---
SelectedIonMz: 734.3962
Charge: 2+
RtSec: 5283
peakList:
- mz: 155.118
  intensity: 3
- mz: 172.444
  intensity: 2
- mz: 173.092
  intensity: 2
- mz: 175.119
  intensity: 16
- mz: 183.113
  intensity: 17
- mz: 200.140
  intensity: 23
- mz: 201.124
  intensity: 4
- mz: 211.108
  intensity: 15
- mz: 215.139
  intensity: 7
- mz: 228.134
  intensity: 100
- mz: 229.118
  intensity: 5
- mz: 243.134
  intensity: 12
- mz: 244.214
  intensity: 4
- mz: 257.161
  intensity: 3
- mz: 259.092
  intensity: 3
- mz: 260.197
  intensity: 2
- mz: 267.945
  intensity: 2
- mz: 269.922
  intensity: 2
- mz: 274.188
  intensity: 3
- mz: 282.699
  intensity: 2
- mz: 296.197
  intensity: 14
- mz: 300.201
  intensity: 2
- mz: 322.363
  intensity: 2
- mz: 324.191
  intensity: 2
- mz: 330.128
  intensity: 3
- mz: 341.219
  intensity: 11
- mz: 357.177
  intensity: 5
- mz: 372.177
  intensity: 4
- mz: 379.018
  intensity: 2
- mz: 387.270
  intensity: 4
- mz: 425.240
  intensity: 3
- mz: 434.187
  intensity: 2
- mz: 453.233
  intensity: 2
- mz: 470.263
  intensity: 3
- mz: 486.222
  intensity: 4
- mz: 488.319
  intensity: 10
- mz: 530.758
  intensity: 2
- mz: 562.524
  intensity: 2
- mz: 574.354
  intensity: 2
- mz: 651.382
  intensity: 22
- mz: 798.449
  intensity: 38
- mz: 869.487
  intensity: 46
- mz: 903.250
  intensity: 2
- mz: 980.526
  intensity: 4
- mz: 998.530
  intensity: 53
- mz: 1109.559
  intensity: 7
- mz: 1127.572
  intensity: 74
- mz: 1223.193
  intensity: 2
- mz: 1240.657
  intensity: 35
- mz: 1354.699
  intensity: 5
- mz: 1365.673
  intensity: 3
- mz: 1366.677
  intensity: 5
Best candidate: LNIEEAFYTLVR
Confidence: confident
Molecular formula: C68H106N16O20
Calculated mass: 1466.7769 Da
Precursor error: +0.6 ppm
Intensity explained: 86%
Backbone bonds with an ion: 11 of 11
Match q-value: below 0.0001
Residues whose order the peaks leave open: none
Explained peaks:
y_1: 175.12
y_2: 274.19
y_3: 387.27
y_4: 488.32
y_5: 651.38
y_6: 798.45
y_7: 869.49
y_8: 998.53
y_9: 1127.57
y_10: 1240.66
y_11: 1354.70
b_2: 228.13
b_3: 341.22
b_4: 470.26
y_2-NH3: 257.16
y_8-H2O: 980.53
y_9-H2O: 1109.56
b_2-NH3: 211.11
b_3-NH3: 324.19
b_4-NH3: 453.23
a_2: 200.14
internal TL: 215.14
internal IE: 243.13
internal EE: 259.09
internal EEA: 330.13
internal NIE: 357.18
internal IEE: 372.18
internal NIEE: 486.22

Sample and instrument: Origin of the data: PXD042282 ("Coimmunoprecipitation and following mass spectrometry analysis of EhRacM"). Biological source: Entamoeba histolytica HM-1:IMSS. Sample details: strain: HM-1:IMSS; material: trophozoites; genotype: HA-EhRacM overexpression; treatment: DSP crosslinking; medium: BIS medium; extract: anti-HA co-immunoprecipitation eluate. Digestion was done with trypsin. Instrument = Orbitrap Fusion Lumos.